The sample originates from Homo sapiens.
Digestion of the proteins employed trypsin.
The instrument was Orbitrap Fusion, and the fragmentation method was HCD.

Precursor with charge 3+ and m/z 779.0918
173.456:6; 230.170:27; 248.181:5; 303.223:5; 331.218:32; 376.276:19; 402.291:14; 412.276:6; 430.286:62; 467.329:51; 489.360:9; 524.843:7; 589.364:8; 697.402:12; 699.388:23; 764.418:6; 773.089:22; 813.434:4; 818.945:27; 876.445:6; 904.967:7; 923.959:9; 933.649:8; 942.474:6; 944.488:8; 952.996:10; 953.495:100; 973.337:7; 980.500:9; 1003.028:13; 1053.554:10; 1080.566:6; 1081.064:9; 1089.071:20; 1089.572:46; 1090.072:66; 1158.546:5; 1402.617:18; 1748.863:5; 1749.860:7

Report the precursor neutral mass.
2334.254 Da, where the mass equals 3 times (m/z − 1.00728).

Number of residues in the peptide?
It contains 15 residues.

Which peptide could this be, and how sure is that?
(tmt)-TVPGDNESEEDSK(tmt)IK(tmt) (secure, 99%)

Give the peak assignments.
y1+ 376.276, y2+ 489.360, y4+ 933.649, y4++ 467.329, y5++ 524.843, y6++ 589.364, y8++ 697.402, y10++ 818.945, y12++ 904.967, y13++ 953.495, y14++ 1003.028, b1+ 331.218, b2+ 430.286, b5+ 699.388, b6+ 813.434, b7+ 942.474, b9+ 1158.546, b11+ 1402.617, b13++ 923.959, b14++ 980.500, y13-H2O++ 944.488, b2-H2O+ 412.276, a1+ 303.223, a2+ 402.291, prec-H2O+++ 773.089, whole tag 230.170